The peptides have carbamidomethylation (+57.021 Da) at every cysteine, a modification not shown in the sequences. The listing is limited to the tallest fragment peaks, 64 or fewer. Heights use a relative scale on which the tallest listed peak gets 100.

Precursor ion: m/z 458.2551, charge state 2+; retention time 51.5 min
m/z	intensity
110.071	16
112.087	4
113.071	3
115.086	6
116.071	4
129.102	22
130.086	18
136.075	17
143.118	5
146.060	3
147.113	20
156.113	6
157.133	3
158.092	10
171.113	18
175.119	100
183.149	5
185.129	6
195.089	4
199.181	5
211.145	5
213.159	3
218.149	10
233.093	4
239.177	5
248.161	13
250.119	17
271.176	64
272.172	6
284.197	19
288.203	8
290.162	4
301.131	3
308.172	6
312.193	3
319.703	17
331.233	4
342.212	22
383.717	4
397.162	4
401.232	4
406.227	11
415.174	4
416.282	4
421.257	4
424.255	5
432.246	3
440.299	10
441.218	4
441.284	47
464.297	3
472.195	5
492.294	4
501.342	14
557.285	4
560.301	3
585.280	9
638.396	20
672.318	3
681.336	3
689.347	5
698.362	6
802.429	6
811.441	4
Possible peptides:
1. NYHGLLAK (99%)
Monoisotopic mass: 914.4974 Da; Mass error: -1.9 ppm; Matched intensity: 36%; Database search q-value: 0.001; Measured neutral mass: 914.496 Da
Matched peaks: imm(H) 110.071, y1-H2O 129.102, y1-NH3 130.086, imm(Y) 136.075, y1 147.113, y2 218.149, a2 250.119, int GLL 284.197, int HGL 308.172, y6++ 319.703, y3 331.233, b3-H2O 397.162, y7++ 401.232, b3 415.174, int HGLL 421.257, b4 472.195, y5 501.342, a5 557.285, b5 585.280, y6 638.396, b6-NH3 681.336, b6 698.362

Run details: Sampled organism(s): Saccharomyces cerevisiae. The study asks how assembly of respiratory complex IV and ATP synthase (complex V) is coordinated in yeast mitochondria, identifying the protein Mra1 as a brake on complex IV assembly. Mitochondria from wild-type and knockout yeast were analysed by complexome profiling (blue-native gel slices) and by differential label-free proteomics of triplicate mitochondrial preparations. Sample details: material: mitochondria. Digestion: trypsin. The peptides were measured on Orbitrap Exploris 480.